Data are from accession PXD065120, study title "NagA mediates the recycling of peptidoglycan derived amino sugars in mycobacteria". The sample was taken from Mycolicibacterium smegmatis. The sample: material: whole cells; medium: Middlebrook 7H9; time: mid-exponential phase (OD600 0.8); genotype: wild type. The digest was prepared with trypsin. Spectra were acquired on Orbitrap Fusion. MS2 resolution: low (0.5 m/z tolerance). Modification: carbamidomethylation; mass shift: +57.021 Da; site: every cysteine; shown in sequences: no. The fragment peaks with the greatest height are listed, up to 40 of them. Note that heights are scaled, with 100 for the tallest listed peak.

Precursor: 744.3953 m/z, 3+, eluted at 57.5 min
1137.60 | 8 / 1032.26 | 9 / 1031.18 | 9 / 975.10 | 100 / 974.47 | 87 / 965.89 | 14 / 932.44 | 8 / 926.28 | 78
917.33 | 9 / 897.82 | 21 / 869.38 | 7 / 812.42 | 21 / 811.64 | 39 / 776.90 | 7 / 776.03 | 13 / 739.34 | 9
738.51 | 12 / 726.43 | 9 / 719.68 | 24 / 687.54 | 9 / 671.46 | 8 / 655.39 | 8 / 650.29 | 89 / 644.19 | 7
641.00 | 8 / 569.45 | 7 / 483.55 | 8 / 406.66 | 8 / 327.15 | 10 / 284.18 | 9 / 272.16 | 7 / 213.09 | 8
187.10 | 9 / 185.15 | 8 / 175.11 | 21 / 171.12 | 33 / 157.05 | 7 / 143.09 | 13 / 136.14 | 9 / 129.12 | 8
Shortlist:
1) VALPGGDAIGSRPLDMHQAGLR 99%
Chemical formula: C95H159N31O29S
Calculated mass: 2230.1641 Da
Matched intensity: 64%
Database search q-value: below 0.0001
Taxon: Mycolicibacterium smegmatis
Stretches of unproven order: V1-A2, A8-I9, G10-R12, P13-D15, M16-L21
Interpreted peaks:
175.11 y1
406.66 y7++
1137.60 y10
569.45 y10++
719.68 y13++
811.64 y15++
869.38 y16++
897.82 y17++
926.28 y18++
974.47 y19++
650.29 y19+++
1031.18 y20++
171.12 b2
284.18 b3
157.05 y1-H2O
327.15 y3-H2O
143.09 a2
776.03 y14++ or b16++
738.51 p-H2O+++